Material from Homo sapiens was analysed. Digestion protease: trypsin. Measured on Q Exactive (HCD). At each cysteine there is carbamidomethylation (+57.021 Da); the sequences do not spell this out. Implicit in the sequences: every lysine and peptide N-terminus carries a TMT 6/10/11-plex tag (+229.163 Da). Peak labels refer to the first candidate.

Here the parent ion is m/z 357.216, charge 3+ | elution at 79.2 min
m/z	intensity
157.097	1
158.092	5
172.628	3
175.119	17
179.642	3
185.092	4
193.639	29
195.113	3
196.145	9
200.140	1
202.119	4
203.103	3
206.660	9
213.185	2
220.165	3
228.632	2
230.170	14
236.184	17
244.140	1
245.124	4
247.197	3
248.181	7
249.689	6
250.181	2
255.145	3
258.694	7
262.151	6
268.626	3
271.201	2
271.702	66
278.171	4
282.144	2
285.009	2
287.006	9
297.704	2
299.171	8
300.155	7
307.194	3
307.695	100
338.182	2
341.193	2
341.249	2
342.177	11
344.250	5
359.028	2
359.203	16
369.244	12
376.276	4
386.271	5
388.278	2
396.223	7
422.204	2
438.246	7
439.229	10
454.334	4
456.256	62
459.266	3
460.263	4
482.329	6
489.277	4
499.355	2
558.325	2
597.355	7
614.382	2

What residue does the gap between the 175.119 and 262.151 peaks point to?
For a gap of 87.032, the match is serine (S), with residue mass 87.032.

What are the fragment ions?
y_1 = 175.119, y_2 = 262.151, y_3 = 359.203, y_4 = 456.256, y_4^2+ = 228.632, b_1 = 386.271, b_1^2+ = 193.639, b_2 = 499.355, b_2^2+ = 250.181, b_3 = 614.382, b_3^2+ = 307.695, y_1-NH3 = 158.092, y_2-H2O = 244.140, y_2-NH3 = 245.124, y_3-H2O = 341.193, y_3-NH3 = 342.177, y_4-H2O = 438.246, y_4-NH3 = 439.229, b_2-NH3 = 482.329, b_3-NH3 = 597.355, int PS-CO = 157.097, int PS = 185.092, int PP = 195.113, int PPS = 282.144, tag ion = 230.170

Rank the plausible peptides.
RLDPPSR, near certain

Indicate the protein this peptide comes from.
Cell division cycle and apoptosis regulator protein 1 (CCAR1, Q8IX12), residues 294 to 300.

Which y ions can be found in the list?
y1, y2, y3 and y4.

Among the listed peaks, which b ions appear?
b1, b2 and b3.